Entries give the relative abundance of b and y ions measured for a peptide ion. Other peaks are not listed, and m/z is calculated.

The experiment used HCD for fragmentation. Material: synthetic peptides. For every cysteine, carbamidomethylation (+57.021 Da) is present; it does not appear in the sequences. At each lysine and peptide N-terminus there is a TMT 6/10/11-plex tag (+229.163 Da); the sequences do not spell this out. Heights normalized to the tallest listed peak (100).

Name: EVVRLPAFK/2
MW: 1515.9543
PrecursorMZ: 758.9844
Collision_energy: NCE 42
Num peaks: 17
357.2290 8 b4^2
359.2128 86 b1
376.2757 68 y1
458.2812 81 b2
523.3442 31 y2
557.3496 50 b3
579.8817 9 y8^2
594.3813 10 y3
691.4340 100 y4
713.4507 57 b4
804.5181 22 y5
826.5348 8 b5
960.6192 5 y6
994.6247 5 b7
1059.6876 6 y7
1141.6931 9 b8
1158.7560 11 y8

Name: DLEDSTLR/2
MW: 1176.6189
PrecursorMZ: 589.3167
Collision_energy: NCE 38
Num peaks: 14
175.1190 78 y1
288.2030 8 y2
345.1971 37 b1
389.2507 4 y3
458.2812 17 b2
476.2827 100 y4
587.3238 27 b3
591.3097 18 y5
702.3508 89 b4
720.3522 7 y6
789.3828 24 b5
833.4363 35 y7
890.4305 31 b6
1003.5145 11 b7

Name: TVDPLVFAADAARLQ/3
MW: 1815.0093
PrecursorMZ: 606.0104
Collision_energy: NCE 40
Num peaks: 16
147.0764 12 y1
260.1605 7 y2
331.2179 7 b1
416.2616 9 y3
430.2863 14 b2
487.2987 13 y4
545.3132 100 b3
558.3358 52 y5
642.3660 45 b4
673.3628 35 y6
744.3999 37 y7
755.4501 96 b5
815.4370 28 y8
854.5185 36 b6
962.5054 25 y9
1061.5739 4 y10

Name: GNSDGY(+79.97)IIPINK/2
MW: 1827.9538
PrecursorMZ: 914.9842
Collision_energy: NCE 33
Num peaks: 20
287.1917 6 b1
376.2757 22 y1
401.2346 9 b2
488.2666 8 b3
490.3187 24 y2
603.2936 52 b4
603.4027 3 y3
660.3151 4 b5
700.4555 100 y4
813.5396 11 y5
903.3447 12 b6
926.6236 5 y6
1016.4288 20 b7
1129.5128 41 b8
1169.6533 2 y7
1226.6747 16 y8
1339.6497 5 b10
1341.7017 2 y9
1428.7338 2 y10
1453.6926 4 b11

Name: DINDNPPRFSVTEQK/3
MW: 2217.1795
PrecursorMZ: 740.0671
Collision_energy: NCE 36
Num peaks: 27
345.1971 26 b1
376.2757 31 y1
458.2812 10 b2
504.3343 15 y2
572.3242 9 b3
576.3040 8 b8^2
612.3509 2 y8^2
633.3769 8 y3
660.8773 4 y9^2
687.3511 100 b4
693.3542 3 b10^2
709.4037 28 y10^2
734.4246 29 y4
766.4252 90 y11^2
793.4122 4 b12^2
801.3940 35 b5
823.9386 3 y12^2
833.4930 7 y5
857.9335 8 b13^2
880.9601 6 y13^2
898.4468 4 b6
920.5250 11 y6
921.9628 5 b14^2
937.5021 18 y14^2
995.4995 12 b7
1067.5934 11 y7
1151.6007 3 b8

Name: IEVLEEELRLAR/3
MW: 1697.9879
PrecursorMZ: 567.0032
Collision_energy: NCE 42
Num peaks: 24
175.1190 84 y1
246.1561 7 y2
258.1743 7 y4^2
314.7163 39 y5^2
343.2543 37 b1
359.2401 6 y3
379.2376 21 y6^2
443.7589 19 y7^2
472.2969 91 b2
515.3412 12 y4
564.8222 9 y9^2
571.3653 100 b3
614.3564 15 y10^2
628.4253 8 y5
678.8777 14 y11^2
684.4493 47 b4
757.4679 6 y6
762.9454 10 b11^2
813.4919 42 b5
886.5105 8 y7
942.5345 23 b6
1015.5531 7 y8
1071.5771 18 b7
1184.6611 5 b8

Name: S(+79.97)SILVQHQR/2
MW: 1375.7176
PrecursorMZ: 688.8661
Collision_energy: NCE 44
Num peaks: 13
175.1190 100 y1
303.1775 29 y2
397.1686 15 b1
440.2365 29 y3
568.2950 21 y4
597.2847 13 b3
667.3634 21 y5
710.3687 10 b4
780.4475 25 y6
809.4371 5 b5
893.5316 5 y7
937.4957 6 b6
980.5636 18 y8

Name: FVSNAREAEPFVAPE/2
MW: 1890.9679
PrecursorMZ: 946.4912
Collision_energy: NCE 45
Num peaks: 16
148.0604 6 y1
245.1132 100 y2
316.1503 4 y3
377.2386 42 b1
476.3070 24 b2
517.2850 6 b7^2
552.8036 5 b8^2
563.3391 12 b3
617.3249 21 b9^2
665.8513 15 b10^2
677.3820 23 b4
739.3855 8 b11^2
748.4191 16 b5
904.5202 2 b6
1033.5629 2 b7
1233.6425 5 b9

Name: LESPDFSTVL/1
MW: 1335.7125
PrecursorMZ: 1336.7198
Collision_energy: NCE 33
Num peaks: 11
343.2543 28 b1
472.2969 71 b2
559.3289 65 b3
656.3817 2 b4
771.4086 100 b5
778.3981 6 y7
865.4302 1 y8
918.4770 28 b6
1005.5090 26 b7
1106.5568 28 b8
1205.6251 22 b9

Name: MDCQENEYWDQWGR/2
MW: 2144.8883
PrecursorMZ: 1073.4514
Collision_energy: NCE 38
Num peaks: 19
175.1190 28 y1
232.1404 13 y2
361.2107 20 b1
418.2197 14 y3
476.2376 67 b2
546.2783 100 y4
636.2683 17 b3
661.3052 10 y5
764.3268 19 b4
847.3846 7 y6
893.3694 22 b5
1007.4124 14 b6
1010.4479 16 y7
1136.4550 24 b7
1253.5334 10 y9
1299.5183 9 b8
1382.5760 5 y10
1600.6245 3 b10
1670.6653 8 y12

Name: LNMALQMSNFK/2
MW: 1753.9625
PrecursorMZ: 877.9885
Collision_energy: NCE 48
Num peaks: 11
343.2543 66 b1
376.2757 28 y1
457.2972 100 b2
523.3442 11 y2
588.3377 42 b3
637.3871 4 y3
659.3748 33 b4
724.4191 4 y4
772.4589 10 b5
855.4596 2 y5
900.5175 4 b6

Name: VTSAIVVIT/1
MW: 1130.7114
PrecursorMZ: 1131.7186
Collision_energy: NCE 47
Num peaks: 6
329.2386 63 b1
430.2863 47 b2
517.3184 100 b3
588.3555 82 b4
701.4395 22 b5
800.5079 3 b6

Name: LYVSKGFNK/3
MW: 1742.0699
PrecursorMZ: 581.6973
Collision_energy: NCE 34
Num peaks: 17
343.2543 100 b1
376.2757 23 y1
490.3187 18 y2
506.3176 28 b2
525.3416 25 b5^2
526.3369 14 y5^2
553.8524 12 b6^2
569.8528 53 y6^2
605.3860 25 b3
619.3871 39 y7^2
627.3865 13 b7^2
637.3871 8 y3
684.4080 14 b8^2
692.4180 8 b4
694.4086 35 y4
700.9188 90 y8^2
1138.6985 4 y6